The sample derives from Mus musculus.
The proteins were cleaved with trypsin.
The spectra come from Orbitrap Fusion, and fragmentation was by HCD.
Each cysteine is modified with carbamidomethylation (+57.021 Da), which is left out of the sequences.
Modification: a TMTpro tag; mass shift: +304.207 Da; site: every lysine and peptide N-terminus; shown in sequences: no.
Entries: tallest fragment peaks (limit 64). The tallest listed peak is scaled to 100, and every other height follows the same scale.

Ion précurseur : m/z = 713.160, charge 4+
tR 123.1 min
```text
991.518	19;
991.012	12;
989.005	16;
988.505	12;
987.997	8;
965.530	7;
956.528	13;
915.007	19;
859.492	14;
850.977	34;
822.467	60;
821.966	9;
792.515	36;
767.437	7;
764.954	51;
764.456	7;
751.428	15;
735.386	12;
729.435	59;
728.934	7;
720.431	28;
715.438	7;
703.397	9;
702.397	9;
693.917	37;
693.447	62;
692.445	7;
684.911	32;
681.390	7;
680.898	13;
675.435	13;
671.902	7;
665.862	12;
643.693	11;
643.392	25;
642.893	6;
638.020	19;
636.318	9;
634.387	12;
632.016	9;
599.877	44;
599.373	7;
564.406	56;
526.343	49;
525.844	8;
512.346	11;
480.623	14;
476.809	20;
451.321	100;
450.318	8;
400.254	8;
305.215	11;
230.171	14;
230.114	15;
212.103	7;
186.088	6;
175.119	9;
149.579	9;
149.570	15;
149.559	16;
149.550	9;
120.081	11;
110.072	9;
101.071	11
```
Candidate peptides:
1. KSQVFSTAADGQTQVEIK (confidence 99%)
Modified residues: only the fixed ones | Formula: C107[13C]21H212N26[15N]6O39 | Bonds covered: 15 of 17 | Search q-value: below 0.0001 | Protein: Stress-70 protein, mitochondrial (Hspa9, P38647) | Location: 468-485 | Residues whose order the peaks leave open: K1-Q3
Annotation:
- 101.071: Imm-Q
- 120.081: Imm-F
- 186.088: int(GQ)
- 212.103: int(QT-H2O)
- 230.114: int(QT)
- 305.215: intact tag
- 451.321: y1
- 476.809: b3++
- 526.343: b4++
- 564.406: y2
- 599.877: b5++
- 634.387: b6-H2O++
- 643.392: b6++
- 675.435: y3-H2O
- 684.911: b7-H2O++
- 693.447: y3
- 693.917: b7++
- 720.431: b8-H2O++
- 729.435: b8++
- 764.954: b9++
- 792.515: y4
- 822.467: b10++
- 850.977: b11++
- 915.007: b12++
- 956.528: b13-H2O++
- 965.530: b13++